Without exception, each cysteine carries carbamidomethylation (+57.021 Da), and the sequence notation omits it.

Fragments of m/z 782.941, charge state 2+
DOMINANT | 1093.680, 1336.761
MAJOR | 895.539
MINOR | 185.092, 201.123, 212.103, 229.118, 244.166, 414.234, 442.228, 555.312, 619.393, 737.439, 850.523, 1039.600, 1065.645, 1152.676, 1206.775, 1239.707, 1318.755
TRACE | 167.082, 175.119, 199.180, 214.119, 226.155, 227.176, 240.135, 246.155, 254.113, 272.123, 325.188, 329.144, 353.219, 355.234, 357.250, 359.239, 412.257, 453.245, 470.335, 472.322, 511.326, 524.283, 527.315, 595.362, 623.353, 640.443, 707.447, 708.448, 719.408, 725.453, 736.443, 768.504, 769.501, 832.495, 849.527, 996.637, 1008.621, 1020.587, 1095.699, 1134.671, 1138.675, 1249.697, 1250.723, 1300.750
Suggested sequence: VEPSSGLLYFILAR
Probability correct: 99%
Mods: none | Bonds covered: 11 of 13 | Neutral mass: 1563.867 Da | Residues the ladder does not order: V1-E2, L8-Y9
Ion assignments: 167.082 = int. PS-H2O, 175.119 = y1, 185.092 = int. PS, 199.180 = int. LL-CO, 201.123 = a2, 227.176 = int. LL, 229.118 = b2, 246.155 = y2, 254.113 = int. PSS-H2O, 272.123 = int. PSS, 329.144 = int. PSSG, 359.239 = y3, 442.228 = int. PSSGL, 472.322 = y4, 555.312 = int. PSSGLL, 619.393 = y5, 895.539 = y7, 1008.621 = y8, 1065.645 = y9, 1134.671 = y10-H2O, 1152.676 = y10, 1239.707 = y11, 1318.755 = y12-H2O, 1336.761 = y12

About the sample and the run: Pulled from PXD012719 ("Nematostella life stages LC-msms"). The sample material stems from Nematostella vectensis. Enzymatic digestion was performed using trypsin. MS instrument: Q Exactive. Note that fragments of known charge are reported as if singly charged.